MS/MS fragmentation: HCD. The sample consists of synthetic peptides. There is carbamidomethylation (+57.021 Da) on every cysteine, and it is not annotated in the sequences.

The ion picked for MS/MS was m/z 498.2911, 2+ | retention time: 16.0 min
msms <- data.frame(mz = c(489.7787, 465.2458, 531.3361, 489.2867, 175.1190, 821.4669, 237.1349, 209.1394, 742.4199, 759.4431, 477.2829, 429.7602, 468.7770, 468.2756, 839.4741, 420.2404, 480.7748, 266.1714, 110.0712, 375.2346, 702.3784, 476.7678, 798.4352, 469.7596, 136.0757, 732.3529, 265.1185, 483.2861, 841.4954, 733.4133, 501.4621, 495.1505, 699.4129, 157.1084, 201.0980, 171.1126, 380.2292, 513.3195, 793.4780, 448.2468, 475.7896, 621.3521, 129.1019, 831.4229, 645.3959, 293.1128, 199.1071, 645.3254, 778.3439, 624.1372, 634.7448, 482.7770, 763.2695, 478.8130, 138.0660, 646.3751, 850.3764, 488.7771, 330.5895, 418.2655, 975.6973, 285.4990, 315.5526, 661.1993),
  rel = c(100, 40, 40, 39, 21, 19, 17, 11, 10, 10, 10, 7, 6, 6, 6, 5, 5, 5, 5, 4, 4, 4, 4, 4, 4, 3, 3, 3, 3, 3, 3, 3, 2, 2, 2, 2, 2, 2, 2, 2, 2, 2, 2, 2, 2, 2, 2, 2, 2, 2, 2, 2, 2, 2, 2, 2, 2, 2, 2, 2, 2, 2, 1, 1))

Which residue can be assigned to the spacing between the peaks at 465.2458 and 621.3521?
Here the gap is 156.1063, a match for arginine (R) with its residue mass of 156.1011.

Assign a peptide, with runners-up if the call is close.
- HVLDRSLR (confidence 0.98)

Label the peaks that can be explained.
175.12 y1 +R, 375.23 y3 +SL, 531.34 y4 +R, 266.17 y4^2, 759.44 y6 +LD, 380.23 y6^2, 429.76 y7^2 +V, 237.13 b2 +HV, 465.25 b4 +LD, 621.35 b5 +R, 821.47 b7 +SL, 157.11 y1-H2O, 513.32 y4-H2O, 742.42 y6-NH3, 841.50 y7-NH3, 209.14 a2, 489.29 precursor-H2O^2, 489.78 precursor-NH3^2, 110.07 imm. H

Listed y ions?
y1, y3, y4, y6 and y7.